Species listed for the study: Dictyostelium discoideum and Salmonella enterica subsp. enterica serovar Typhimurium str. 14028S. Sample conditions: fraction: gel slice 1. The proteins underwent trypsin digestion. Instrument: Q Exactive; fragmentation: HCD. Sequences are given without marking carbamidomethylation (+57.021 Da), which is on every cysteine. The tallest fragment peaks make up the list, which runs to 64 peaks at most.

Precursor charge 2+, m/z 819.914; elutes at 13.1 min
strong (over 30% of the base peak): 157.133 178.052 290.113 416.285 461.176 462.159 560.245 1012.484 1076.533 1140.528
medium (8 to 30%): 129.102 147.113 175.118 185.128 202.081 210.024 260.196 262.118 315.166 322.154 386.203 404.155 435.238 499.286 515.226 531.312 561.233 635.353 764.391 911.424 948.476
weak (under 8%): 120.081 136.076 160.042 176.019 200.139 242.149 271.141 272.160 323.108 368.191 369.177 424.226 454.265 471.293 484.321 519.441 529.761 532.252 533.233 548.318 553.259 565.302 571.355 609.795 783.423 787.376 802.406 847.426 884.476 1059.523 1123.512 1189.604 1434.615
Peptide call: AISNIQTM(ox)ESILM(ox)R (prob. 99%)
Calculated mass: 1637.8117 Da | Bond coverage: 12 of 13 | Species: Dictyostelium discoideum | Observed mass: 1637.813 Da
Peak annotations: 157.133 (a2), 175.118 (y1), 185.128 (b2), 272.160 (b3), 315.166 (internal ISN), 322.154 (y2), 368.191 (b4-H2O), 369.177 (b4-NH3), 386.203 (b4), 435.238 (y3), 471.293 (a5), 484.321 (y4-CH4SO), 499.286 (b5), 548.318 (y4), 571.355 (y5-CH4SO), 635.353 (y5), 764.391 (y6), 911.424 (y7), 948.476 (y8-CH4SO), 1012.484 (y8), 1076.533 (y9-CH4SO), 1123.512 (y9-NH3), 1140.528 (y9)